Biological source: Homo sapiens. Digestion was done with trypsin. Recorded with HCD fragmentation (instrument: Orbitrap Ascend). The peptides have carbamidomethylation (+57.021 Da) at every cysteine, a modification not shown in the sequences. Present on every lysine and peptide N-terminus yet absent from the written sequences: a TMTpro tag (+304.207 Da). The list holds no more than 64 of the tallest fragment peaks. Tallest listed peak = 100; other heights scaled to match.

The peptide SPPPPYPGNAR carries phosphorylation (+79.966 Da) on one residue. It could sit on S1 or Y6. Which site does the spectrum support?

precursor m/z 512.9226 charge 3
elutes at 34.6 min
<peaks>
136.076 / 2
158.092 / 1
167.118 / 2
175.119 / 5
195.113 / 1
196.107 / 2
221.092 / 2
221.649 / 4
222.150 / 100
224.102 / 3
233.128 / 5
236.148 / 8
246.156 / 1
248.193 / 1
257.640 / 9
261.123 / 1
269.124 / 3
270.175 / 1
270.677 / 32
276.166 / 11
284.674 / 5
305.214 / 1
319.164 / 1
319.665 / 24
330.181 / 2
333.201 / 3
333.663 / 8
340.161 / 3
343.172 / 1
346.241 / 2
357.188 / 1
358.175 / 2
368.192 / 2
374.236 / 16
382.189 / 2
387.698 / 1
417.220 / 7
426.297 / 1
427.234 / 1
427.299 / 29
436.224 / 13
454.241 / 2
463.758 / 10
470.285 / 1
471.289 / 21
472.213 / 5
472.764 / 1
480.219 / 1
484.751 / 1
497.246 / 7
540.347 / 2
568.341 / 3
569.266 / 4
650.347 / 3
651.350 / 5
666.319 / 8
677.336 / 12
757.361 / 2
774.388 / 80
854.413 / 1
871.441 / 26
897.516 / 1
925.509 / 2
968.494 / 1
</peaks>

A fit to y8^2+ at 436.224, y7 at 774.388 and y8 at 871.441 is obtained with S1 and not with Y6. S1 carries the modification: S(+79.97)PPPPYPGNAR.

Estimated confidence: 0.99
Marked peaks: [(136.076, "immonium Y"), (158.092, "y1-NH3"), (167.118, "internal PP-CO"), (175.119, "y1"), (195.113, "internal PP"), (233.128, "internal PY-CO"), (246.156, "y2"), (257.640, "y5^2+"), (261.123, "internal PY"), (269.124, "internal PGN"), (305.214, "whole tag"), (340.161, "internal PGNA"), (343.172, "y3-NH3"), (358.175, "internal PPY"), (387.698, "y7^2+"), (417.220, "y4"), (436.224, "y8^2+"), (471.289, "b2-H3PO4"), (472.213, "b1"), (484.751, "y9^2+"), (497.246, "y5-NH3"), (568.341, "b3-H3PO4"), (569.266, "b2"), (666.319, "b3"), (677.336, "y6"), (757.361, "y7-NH3"), (774.388, "y7"), (854.413, "y8-NH3"), (871.441, "y8"), (925.509, "b6-H3PO4"), (968.494, "y9")]